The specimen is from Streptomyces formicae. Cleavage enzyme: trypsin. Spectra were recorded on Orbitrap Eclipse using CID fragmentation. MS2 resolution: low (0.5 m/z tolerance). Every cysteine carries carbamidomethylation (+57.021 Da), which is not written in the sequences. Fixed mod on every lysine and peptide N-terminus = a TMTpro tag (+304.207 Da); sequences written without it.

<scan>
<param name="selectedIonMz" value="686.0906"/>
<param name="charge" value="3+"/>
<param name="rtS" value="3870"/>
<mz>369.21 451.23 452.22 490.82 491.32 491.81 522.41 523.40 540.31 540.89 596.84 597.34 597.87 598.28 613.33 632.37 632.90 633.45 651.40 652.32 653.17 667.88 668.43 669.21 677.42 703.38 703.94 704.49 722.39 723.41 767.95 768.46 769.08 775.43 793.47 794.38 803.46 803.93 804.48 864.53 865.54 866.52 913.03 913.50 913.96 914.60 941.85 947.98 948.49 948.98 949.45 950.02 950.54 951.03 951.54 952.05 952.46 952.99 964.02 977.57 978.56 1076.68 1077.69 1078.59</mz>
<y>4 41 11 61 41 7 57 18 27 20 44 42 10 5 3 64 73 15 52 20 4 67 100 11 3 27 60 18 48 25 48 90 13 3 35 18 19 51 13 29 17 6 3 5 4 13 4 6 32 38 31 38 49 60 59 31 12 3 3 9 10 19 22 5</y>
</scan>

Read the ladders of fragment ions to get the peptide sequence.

The precursor's neutral mass is 2055.250 Da, given m/z 686.0906 and charge 3+.

y series from the C-terminal end, starting value H2O + H+ (19.018):
y1 451.23: +432.21 = K(+304.21)
y2 522.41: +71.18 = A
y3 651.40: +128.99 = E
y4 722.39: +70.99 = A
y5 793.47: +71.08 = A
y6 864.53: +71.06 = A
y7 977.57: +113.04 = L/I
y8 1076.68: +99.11 = V
The last y ion falls 979.58 short of MH+, which corresponds to an unread stretch

That gives [979.58 Da]VLAAAEAK; these steps do not settle the rest. L is written for L/I.

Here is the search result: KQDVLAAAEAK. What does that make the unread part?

979.58: [TMTpro]-K[TMTpro]QD, 979.595 by calculation
Its calculated mass is 2055.251 Da, and the precursor gives 2055.250.

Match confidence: almost certain
Fragment assignments: 451.23 = y1; 522.41 = y2; 651.40 = y3; 722.39 = y4; 793.47 = y5; 864.53 = y6; 977.57 = y7; 1076.68 = y8; 369.21 = b1^2; 490.82 = b3^2; 540.31 = b4^2; 597.34 = b5^2; 632.37 = b6^2; 667.88 = b7^2; 703.38 = b8^2; 767.95 = b9^2; 803.93 = b10^2; 775.43 = y5-18; 452.22 = y1 iso1; 523.40 = y2 iso1; 652.32 = y3 iso1; 723.41 = y4 iso1; 794.38 = y5 iso1